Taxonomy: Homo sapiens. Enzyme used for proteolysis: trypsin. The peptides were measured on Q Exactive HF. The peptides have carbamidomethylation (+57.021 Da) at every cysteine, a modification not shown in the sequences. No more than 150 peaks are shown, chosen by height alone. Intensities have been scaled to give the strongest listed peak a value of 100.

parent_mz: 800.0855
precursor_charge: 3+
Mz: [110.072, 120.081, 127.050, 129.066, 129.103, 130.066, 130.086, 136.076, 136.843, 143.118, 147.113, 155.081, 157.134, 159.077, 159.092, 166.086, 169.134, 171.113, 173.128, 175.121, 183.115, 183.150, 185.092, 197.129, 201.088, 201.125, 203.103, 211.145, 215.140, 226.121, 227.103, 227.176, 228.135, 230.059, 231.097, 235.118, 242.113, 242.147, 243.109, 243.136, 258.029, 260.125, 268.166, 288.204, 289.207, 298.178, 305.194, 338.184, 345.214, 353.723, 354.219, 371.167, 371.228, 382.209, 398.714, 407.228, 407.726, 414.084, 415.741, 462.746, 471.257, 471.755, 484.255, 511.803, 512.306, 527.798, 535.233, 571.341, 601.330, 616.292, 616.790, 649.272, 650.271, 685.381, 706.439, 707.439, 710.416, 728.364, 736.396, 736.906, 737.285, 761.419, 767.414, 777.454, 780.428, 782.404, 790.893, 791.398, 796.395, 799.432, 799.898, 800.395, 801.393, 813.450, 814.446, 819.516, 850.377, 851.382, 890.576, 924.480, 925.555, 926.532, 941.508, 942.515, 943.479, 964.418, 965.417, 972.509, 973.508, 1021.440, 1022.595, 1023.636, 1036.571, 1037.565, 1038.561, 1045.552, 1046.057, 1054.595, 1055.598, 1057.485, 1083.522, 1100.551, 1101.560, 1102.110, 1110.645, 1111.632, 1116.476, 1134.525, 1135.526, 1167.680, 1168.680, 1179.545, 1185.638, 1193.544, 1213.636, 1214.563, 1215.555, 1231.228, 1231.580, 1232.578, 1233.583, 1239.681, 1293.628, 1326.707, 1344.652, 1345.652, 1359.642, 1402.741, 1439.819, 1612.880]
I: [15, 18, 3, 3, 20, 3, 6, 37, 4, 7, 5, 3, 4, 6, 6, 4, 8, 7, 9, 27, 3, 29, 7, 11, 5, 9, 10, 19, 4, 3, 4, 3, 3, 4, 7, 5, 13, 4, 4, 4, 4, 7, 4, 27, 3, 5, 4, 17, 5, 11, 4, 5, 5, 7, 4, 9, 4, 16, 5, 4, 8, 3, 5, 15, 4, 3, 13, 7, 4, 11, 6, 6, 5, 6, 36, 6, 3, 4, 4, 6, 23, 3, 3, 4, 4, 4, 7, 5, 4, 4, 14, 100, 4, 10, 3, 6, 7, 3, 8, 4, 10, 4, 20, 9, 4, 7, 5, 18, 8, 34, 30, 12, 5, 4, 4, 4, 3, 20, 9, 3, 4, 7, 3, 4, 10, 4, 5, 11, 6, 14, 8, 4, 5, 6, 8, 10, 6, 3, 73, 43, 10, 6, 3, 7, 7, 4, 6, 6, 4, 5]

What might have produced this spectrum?
KIESINQQLLPLGNISDNMDR
Match confidence: very high, 99%

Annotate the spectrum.
1231.58 → y(11)
1232.58 → y(11) isotope
1021.44 → y(9)
175.12 → y(1)
737.29 → y(6)
1054.60 → b(9)
941.51 → b(8)
1167.68 → b(10)
535.23 → y(4)
616.29 → y(11)^2+
1134.53 → y(10)
1214.56 → y(11)-NH3
1233.58 → y(11) 2nd isotope
813.45 → b(7)
1055.60 → b(9) isotope
407.23 → b(7)^2+
942.52 → b(8) isotope
1168.68 → b(10) isotope
471.26 → b(8)^2+
1344.65 → y(12)
964.42 → y(8)
571.34 → b(5)
850.38 → y(7)
382.21 → PLGN internal
1135.53 → y(10) isotope
685.38 → b(6)
616.79 → y(11)^2+ isotope
371.17 → NQQ internal
484.26 → INQQ internal
371.23 → b(3)
1036.57 → b(9)-H2O
965.42 → y(8) isotope
1345.65 → y(12) isotope
924.48 → b(8)-NH3
398.71 → b(7)-NH3^2+
268.17 → PLG internal
407.73 → b(7)^2+ isotope
462.75 → b(8)-NH3^2+
851.38 → y(7) isotope
471.76 → b(8)^2+ isotope
527.80 → b(9)^2+

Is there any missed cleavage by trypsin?
The missed-cleavage count is 1, with no cut after K1.